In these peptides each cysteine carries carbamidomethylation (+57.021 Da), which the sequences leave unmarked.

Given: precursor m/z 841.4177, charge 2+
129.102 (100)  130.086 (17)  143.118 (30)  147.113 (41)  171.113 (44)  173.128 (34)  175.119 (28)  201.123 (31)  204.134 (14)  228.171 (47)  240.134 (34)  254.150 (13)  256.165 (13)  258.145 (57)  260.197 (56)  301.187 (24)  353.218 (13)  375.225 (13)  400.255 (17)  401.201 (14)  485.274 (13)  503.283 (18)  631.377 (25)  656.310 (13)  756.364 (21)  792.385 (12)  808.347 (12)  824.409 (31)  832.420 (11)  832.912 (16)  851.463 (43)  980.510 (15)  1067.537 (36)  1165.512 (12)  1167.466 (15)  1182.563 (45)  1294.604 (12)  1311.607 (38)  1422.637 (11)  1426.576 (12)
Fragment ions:
m/z 147.113: y1+ +K
m/z 260.197: y2+ +L
m/z 375.225: y3+ +D
m/z 503.283: y4+ +Q
m/z 631.377: y5+ +K
m/z 851.463: y7+ +GY
m/z 980.510: y8+ +E
m/z 1067.537: y9+ +S
m/z 1182.563: y10+ +D
m/z 1311.607: y11+ +E
m/z 656.310: y11++
m/z 756.364: y13++ +SL
m/z 171.113: b2+ +VA
m/z 258.145: b3+ +S
m/z 1422.637: b13+
m/z 129.102: y1-H2O+
m/z 130.086: y1-NH3+
m/z 485.274: y4-H2O+
m/z 240.134: b3-H2O+
m/z 353.218: b4-H2O+
m/z 143.118: a2+
m/z 832.420: parent-H2O++
m/z 832.912: parent-NH3++
m/z 173.128: int(SL-CO)
m/z 201.123: int(SL)
m/z 401.201: int(ASLE)
Peptide call: VASLEDSEGYKQDLK - 0.99
Chemical formula: C72H116N18O28 | Explained intensity: 75% | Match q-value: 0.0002 | From protein: Cytoskeleton associated protein 4 (CKAP4, F6VUR4)

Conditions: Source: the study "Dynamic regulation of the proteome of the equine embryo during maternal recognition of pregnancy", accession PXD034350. The origin of the sample is Equus caballus. The sample: material: embryo (conceptus). Proteins were subjected to digestion with trypsin. Instrument: Q Exactive HF, HCD.